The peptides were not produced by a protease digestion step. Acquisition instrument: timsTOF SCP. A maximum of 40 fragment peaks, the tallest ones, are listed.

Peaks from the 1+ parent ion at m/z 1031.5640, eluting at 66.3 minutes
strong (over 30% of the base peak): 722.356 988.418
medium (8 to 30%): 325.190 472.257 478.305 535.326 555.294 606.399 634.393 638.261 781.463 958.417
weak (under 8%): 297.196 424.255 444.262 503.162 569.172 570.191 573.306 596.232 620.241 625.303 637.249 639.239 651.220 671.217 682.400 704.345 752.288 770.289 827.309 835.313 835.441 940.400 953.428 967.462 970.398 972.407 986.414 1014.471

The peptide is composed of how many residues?
It has 10 residues.

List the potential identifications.
VPIPAGVFTM - 0.99

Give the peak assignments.
- int(PAGV), 325.190
- int(PAGVF), 472.257
- b5, 478.305
- b6, 535.326
- int(PAGVFT), 573.306
- a7, 606.399
- y6, 625.303
- b7, 634.393
- y7-H2O, 704.345
- y7, 722.356
- b8, 781.463
- y8, 835.441

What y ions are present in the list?
y6, y7 and y8.

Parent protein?
Formylglycine-generating enzyme (SUMF1, Q8NBK3), residues 92 to 101.